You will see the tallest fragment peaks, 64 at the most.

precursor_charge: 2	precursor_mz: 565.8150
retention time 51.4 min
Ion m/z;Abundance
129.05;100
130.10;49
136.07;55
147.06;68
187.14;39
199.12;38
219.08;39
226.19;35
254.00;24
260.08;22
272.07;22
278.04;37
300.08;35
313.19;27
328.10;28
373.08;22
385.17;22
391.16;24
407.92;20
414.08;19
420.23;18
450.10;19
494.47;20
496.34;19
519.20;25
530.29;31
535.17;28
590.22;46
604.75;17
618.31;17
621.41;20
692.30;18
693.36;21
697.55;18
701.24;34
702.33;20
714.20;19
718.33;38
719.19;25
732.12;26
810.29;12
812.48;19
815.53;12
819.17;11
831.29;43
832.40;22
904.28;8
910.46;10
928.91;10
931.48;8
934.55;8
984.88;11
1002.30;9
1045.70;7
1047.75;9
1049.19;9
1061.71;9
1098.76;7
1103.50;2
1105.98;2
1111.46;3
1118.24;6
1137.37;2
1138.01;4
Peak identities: 129.05 y1-H2O; 147.06 y1; 187.14 b2; 260.08 y2-H2O; 272.07 a3; 278.04 y2; 300.08 b3; 373.08 y3-H2O; 385.17 a4; 391.16 y3; 519.20 y4; 590.22 y5; 718.33 y6; 831.29 y7; 832.40 y7 M+1
Matches:
#1 EGLLQAQLMK | highly likely, 95%
Mods: none
Formula: C49H87N13O15S
Theoretical neutral mass: 1129.6165 Da
Explained intensity: 39%
Cleavages seen: 8 of 9
Source protein: Phenylalanine--tRNA ligase alpha subunit A (farsa-a, Q6AZG6)
Residues: 88-97
Measured neutral mass: 1129.615 Da
Order not shown by the fragments: E1-G2

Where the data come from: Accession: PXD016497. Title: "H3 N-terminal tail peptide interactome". Organism: Xenopus laevis. Experimental condition: material: egg extract; extract: biotinylated H3.3 N-terminal tail peptide pull-down, streptavidin beads. Digested with trypsin. These are HCD spectra acquired on Orbitrap Fusion. Fragment masses are of low resolution, good to about 0.5 m/z.